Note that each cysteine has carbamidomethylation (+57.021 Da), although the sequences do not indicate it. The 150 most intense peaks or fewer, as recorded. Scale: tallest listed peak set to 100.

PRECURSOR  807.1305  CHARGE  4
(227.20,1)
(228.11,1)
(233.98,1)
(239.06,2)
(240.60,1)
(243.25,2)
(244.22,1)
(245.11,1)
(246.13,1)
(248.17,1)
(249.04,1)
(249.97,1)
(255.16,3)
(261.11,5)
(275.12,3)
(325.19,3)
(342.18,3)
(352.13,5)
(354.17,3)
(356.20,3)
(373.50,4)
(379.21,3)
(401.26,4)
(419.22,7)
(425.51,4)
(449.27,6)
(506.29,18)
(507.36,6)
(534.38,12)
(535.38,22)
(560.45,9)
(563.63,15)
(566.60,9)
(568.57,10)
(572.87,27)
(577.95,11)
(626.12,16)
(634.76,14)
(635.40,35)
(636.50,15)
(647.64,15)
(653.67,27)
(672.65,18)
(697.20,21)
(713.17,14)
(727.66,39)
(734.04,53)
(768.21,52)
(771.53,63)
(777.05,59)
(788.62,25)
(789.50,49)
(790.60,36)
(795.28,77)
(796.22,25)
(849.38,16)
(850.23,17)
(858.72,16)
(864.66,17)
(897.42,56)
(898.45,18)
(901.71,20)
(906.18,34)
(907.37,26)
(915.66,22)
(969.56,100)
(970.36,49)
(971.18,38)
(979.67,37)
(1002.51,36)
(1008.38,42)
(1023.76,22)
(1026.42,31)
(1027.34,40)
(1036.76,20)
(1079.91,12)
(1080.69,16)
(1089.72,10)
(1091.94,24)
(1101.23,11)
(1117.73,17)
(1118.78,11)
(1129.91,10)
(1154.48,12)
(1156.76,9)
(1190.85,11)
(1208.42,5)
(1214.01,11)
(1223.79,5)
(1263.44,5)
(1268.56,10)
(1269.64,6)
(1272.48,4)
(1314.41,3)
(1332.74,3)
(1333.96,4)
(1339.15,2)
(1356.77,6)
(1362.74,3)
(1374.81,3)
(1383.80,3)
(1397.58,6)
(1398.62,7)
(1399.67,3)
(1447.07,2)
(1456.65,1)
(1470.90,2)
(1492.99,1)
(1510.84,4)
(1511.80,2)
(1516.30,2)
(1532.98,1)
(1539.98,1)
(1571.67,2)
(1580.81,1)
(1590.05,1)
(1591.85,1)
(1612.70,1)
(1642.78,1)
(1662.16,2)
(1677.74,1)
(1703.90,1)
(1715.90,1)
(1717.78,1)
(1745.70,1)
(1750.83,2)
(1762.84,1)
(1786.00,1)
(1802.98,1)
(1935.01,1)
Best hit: (ac)-M(ox)RLEKEIETYHNLLEGGQEDFESSGAGK
Certainty: weak, 60%
Fragment ions: 275.12 -> y3, 401.26 -> y5-H2O, 419.22 -> y5, 449.27 -> y9(2+), 506.29 -> y6, 507.36 -> y6+i, 577.95 -> y11(2+), 634.76 -> y13(2+), 635.40 -> y7, 636.50 -> y7+i, 653.67 -> b15(3+), 672.65 -> b16(3+), 734.04 -> b18(3+), 777.05 -> b19(3+), 858.72 -> b13(2+) or b21-H2O(3+), 864.66 -> b21(3+), 897.42 -> y9, 898.45 -> y9+i, 906.18 -> b14-H2O(2+), 979.67 -> b15(2+), 1008.38 -> b16(2+) or b26(3+), 1026.42 -> y10, 1027.34 -> b27(3+), 1036.76 -> b17(2+), 1091.94 -> b18-H2O(2+) or b18-NH3(2+), 1154.48 -> y11, 1190.85 -> y22(2+), 1214.01 -> b20-H2O(2+) or b20-NH3(2+), 1268.56 -> y13, 1269.64 -> y13+i, 1397.58 -> y14, 1510.84 -> y15

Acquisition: The specimen is from Arabidopsis thaliana. Protease for the digest: trypsin. The experiment used LTQ Orbitrap Velos as its mass spectrometer. Low-resolution MS/MS; allow 0.5 m/z on fragment masses.